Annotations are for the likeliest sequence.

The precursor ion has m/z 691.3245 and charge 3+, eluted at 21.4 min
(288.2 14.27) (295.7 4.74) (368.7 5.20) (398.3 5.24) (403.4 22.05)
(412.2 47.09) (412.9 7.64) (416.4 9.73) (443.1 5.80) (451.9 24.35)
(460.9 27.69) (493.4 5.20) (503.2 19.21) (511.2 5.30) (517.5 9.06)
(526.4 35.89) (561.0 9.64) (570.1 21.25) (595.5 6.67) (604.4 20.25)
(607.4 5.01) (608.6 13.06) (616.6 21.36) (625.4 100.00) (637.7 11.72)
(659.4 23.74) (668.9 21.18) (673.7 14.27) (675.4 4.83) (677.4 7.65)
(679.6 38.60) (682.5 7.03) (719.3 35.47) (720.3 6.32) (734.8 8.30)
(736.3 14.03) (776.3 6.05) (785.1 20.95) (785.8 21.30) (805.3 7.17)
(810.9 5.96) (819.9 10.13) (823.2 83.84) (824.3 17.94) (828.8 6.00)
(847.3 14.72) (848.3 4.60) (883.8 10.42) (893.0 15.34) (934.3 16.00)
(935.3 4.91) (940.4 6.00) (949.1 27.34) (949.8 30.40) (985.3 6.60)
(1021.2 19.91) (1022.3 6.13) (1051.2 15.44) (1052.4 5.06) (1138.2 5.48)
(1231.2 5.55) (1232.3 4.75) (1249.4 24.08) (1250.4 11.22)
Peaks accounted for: 288.2: y2, 503.2: y4, 719.3: y6, 847.3: y7, 934.3: y8, 1021.2: y9, 511.2: y9++, 1249.4: y11, 625.4: y11++, 668.9: y12++, 736.3: b5, 823.2: b6, 412.2: b6++, 1051.2: b8, 526.4: b8++, 1138.2: b9, 570.1: b9++, 677.4: b11++, 734.8: b12++, 785.8: b13++, 828.8: b14++, 893.0: b15++, 949.8: b16++, 443.1: b3-H2O, 805.3: b6-H2O, 776.3: b13-H2O++, 819.9: b14-H2O++, 883.8: b15-H2O++, 940.4: b16-H2O++, 460.9: b3 or b7++, 604.4: b10-H2O++ or y5, 720.3: y6 M+1, 824.3: b6 M+1, 848.3: y7 M+1, 935.3: y8 M+1, 1022.3: y9 M+1, 1052.4: b8 M+1, 1250.4: y11 M+1
What it could be:
1) (tmt)-SGSM(ox)QSPMSSQDTSQLR (confident)
Mods: a TMT 6/10/11-plex tag on the N-terminus and oxidation on M4; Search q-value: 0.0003; Species: Homo sapiens; Residues the ladder does not order: S1-Q5, P7-M8

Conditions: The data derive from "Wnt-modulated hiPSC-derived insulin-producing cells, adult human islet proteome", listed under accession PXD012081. Sample origin: Homo sapiens. Sample details: run type: fraction series; material: hiPSC-derived pancreatic endocrine cells and adult pancreatic islets (mixed in TMT pool); extract: basic pH reversed-phase peptide fraction. The protein sample was treated with trypsin for digestion. These are CID spectra acquired on Orbitrap Fusion. MS2 resolution: low (0.5 m/z tolerance).